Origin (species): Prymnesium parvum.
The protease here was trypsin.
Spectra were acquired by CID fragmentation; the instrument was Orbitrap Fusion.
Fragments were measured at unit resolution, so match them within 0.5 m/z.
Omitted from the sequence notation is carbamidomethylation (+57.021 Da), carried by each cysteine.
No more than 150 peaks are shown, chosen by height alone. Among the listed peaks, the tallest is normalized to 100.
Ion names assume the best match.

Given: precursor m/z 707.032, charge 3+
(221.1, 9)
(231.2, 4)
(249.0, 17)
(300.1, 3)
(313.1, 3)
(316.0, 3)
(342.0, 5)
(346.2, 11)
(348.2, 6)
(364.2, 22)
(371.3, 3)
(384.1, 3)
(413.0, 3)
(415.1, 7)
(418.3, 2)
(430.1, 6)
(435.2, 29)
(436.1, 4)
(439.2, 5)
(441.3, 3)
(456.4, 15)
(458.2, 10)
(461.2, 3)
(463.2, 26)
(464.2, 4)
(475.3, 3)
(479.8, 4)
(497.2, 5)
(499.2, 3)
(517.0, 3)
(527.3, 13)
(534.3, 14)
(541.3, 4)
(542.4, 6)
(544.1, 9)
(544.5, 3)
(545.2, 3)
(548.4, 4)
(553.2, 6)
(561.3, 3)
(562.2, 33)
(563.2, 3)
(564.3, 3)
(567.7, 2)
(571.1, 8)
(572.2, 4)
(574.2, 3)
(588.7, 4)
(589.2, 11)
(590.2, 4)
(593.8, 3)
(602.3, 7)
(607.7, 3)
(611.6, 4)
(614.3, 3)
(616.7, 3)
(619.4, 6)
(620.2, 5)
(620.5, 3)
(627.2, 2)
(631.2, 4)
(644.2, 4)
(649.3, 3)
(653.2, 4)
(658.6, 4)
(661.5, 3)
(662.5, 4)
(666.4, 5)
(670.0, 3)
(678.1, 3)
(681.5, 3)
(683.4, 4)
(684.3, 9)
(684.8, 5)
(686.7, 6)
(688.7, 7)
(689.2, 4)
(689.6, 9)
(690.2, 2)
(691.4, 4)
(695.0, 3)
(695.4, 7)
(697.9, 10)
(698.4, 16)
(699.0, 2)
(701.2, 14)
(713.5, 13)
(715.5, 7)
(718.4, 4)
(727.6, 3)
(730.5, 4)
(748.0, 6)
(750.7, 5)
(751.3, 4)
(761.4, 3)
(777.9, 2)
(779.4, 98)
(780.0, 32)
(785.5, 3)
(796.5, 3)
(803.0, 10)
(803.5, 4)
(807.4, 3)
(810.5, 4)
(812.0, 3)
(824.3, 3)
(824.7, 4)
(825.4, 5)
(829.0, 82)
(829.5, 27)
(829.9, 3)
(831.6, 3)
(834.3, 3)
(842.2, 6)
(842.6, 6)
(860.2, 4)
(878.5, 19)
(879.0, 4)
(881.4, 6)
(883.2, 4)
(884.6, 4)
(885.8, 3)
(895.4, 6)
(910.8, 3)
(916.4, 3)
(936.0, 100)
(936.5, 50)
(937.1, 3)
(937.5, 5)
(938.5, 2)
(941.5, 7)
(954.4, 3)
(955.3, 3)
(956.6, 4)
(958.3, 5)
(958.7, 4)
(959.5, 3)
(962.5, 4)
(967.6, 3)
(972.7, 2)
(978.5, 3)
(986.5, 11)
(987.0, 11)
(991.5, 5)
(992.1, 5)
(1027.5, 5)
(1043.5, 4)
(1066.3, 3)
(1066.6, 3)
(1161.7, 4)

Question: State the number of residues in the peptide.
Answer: Its length is 19 residues.

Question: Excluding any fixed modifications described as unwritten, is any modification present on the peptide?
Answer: No reportable modification.

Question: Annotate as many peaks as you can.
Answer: {"936.0": "y17(2+)", "779.4": "y14(2+)", "829.0": "y15(2+)", "562.2": "b5", "435.2": "a4", "463.2": "b4", "364.2": "b3", "878.5": "y16(2+)", "249.0": "b2", "698.4": "y6-17", "456.4": "y4-18", "534.3": "a5", "986.5": "y18(2+)", "346.2": "b3-18", "221.1": "a2", "544.1": "y9(2+) or b5-18", "602.3": "y5", "715.5": "y6", "464.2": "b4+i", "718.4": "b7", "563.2": "b5+i"}

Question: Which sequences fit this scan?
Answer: FTDVVGVDEAKQDLQDIVK
Reliability: 99%

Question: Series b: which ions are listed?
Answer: b2, b3, b4, b5 and b7.

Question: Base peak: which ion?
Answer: At m/z 936.0 the ion is y17(2+), which denotes the last 17 residues (DVVGVDEAKQDLQDIVK), charge 2+.

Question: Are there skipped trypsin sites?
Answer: Uncut after K11; total 1.